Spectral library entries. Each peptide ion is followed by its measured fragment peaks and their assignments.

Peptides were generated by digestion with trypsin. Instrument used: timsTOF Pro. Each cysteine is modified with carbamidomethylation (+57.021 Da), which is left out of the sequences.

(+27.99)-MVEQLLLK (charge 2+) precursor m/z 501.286
mz=240.102 int=221
mz=242.089 int=193
mz=258.116 int=341
mz=259.112 int=298 <b2>
mz=262.203 int=386
mz=283.176 int=269
mz=296.200 int=219
mz=308.160 int=221
mz=322.156 int=287
mz=325.184 int=195
mz=353.196 int=215
mz=354.170 int=170
mz=355.234 int=245 <int(QLL)>
mz=361.145 int=245
mz=371.194 int=559 <int(EQL)>
mz=373.302 int=141
mz=388.153 int=413 <b3>
mz=396.205 int=139
mz=399.191 int=189
mz=414.220 int=339
mz=415.229 int=159
mz=417.266 int=174
mz=423.304 int=297
mz=442.268 int=215
mz=452.247 int=284
mz=458.305 int=202
mz=466.262 int=208
mz=467.250 int=137
mz=468.314 int=156 <int(QLLL)>
mz=468.328 int=321
mz=469.301 int=174
mz=474.243 int=291
mz=479.791 int=235
mz=480.288 int=248
mz=481.200 int=174
mz=484.270 int=152
mz=485.245 int=222
mz=485.277 int=295
mz=486.360 int=723 <y4>
mz=487.373 int=371
mz=498.205 int=226 <b4-H2O>
mz=508.229 int=276
mz=597.353 int=204
mz=597.394 int=918 <y5-NH3>
mz=601.313 int=452
mz=611.282 int=260 <b5-H2O>
mz=614.414 int=999 <y5>
mz=629.302 int=176 <b5>
mz=638.347 int=250
mz=642.393 int=202
mz=673.382 int=195
mz=725.452 int=812 <y6-H2O>
mz=743.372 int=161
mz=743.437 int=167
mz=743.466 int=337 <y6>
mz=743.515 int=135
mz=744.467 int=376
mz=760.451 int=219
mz=768.379 int=237
mz=798.028 int=167
mz=815.806 int=148
mz=842.528 int=330 <y7>
mz=876.515 int=165
mz=939.622 int=217
Confidence in the match: high